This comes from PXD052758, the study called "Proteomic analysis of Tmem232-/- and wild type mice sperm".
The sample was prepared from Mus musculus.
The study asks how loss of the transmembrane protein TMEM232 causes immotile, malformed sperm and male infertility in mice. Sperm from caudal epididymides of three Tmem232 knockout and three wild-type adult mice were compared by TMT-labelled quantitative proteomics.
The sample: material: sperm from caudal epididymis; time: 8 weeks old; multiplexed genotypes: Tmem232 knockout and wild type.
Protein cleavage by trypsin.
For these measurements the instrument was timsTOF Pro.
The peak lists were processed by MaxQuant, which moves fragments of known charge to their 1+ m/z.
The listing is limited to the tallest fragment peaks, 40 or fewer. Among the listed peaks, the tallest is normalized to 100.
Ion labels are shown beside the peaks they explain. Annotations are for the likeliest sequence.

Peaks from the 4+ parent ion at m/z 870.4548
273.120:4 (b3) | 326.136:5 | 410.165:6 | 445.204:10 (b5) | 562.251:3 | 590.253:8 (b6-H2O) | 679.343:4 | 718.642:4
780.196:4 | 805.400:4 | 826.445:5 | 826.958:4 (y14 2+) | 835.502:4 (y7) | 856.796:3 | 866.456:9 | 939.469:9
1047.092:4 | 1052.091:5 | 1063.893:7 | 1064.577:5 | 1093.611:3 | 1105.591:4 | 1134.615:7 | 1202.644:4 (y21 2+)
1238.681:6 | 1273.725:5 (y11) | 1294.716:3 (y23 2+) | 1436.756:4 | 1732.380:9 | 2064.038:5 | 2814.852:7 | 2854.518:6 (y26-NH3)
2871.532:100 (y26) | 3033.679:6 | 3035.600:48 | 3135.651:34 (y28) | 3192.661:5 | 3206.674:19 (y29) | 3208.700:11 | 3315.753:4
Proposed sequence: GSQATYPDALAHLETSLAHLETLSHSFILSLR
ID confidence: strong
Modified residues: none
Formula: C155H244N42O49
Calculated monoisotopic mass: 3477.7892 Da
Precursor mass error: +0.2 ppm
Matched intensity: 51%
Cleavages seen: 9 of 31
From protein: Neuroblastoma amplified sequence (Nbas, E9Q411)
Species: Mus musculus
Stretches of unproven order: G1-Q3, P7-A9, L10-A11, H12-A18, H19-E21, T22-H25, S26-R32